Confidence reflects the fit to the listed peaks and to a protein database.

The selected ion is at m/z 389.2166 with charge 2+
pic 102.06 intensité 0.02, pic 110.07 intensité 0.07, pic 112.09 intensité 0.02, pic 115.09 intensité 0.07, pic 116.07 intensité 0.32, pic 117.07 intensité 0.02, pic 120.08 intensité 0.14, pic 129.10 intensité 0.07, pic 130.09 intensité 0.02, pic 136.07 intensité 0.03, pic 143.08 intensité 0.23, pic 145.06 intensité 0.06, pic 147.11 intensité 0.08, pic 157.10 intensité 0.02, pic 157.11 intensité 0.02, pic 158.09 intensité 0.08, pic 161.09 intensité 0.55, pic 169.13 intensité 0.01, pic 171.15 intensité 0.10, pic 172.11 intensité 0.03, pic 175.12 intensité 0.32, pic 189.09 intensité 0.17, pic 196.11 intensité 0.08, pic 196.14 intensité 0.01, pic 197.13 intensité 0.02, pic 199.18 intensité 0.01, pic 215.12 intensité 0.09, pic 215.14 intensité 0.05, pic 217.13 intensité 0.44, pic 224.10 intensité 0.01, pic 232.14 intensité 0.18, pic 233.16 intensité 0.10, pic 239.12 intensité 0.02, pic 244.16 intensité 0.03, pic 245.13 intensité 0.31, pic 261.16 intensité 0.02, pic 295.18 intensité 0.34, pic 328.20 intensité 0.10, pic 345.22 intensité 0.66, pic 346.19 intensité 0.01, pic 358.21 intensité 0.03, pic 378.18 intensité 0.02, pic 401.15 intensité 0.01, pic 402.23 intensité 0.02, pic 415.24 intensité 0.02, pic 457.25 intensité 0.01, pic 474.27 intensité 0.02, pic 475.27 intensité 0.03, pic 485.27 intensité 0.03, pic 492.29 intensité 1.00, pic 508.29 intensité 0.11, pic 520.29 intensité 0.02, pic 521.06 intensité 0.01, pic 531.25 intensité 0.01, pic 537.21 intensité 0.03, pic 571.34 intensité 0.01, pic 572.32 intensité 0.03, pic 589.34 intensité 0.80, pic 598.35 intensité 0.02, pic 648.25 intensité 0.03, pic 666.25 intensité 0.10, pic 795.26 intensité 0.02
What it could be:
  TSPFIGR, probability 99%
Mods: none
Molecular formula: C35H56N10O10
Error: +0.7 ppm
Explained intensity: 74%
Species: Neurospora crassa
Neutral mass: 776.419 Da
Annotated peaks: 492.29 y4 | 589.34 y5 | 345.22 y3 | 161.09 a2 | 217.13 int(PF-CO) | 295.18 y5^2 | 175.12 y1 | 245.13 int(PF) | 232.14 y2 | 189.09 b2 | 120.08 F immonium | 233.16 int(FI-CO) | 328.20 y3-NH3 | 215.12 y2-NH3 | 158.09 y1-NH3 | 475.27 y4-NH3 | 572.32 y5-NH3 | 112.09 R-NH3 immonium | 261.16 int(FI) | 157.11 y1-H2O | 415.24 int(PFIG)

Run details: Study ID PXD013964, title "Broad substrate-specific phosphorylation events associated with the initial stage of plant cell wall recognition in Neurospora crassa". The analysed material came from Neurospora crassa. The sample: strain: FGSC 2489; genotype: wild type; medium: Vogel's salts, pre-grown on 2% sucrose; treatment: glucomannodextrins; dose: 2 mM; time: 2 minute. Proteins were subjected to digestion with trypsin. Acquired on Q Exactive.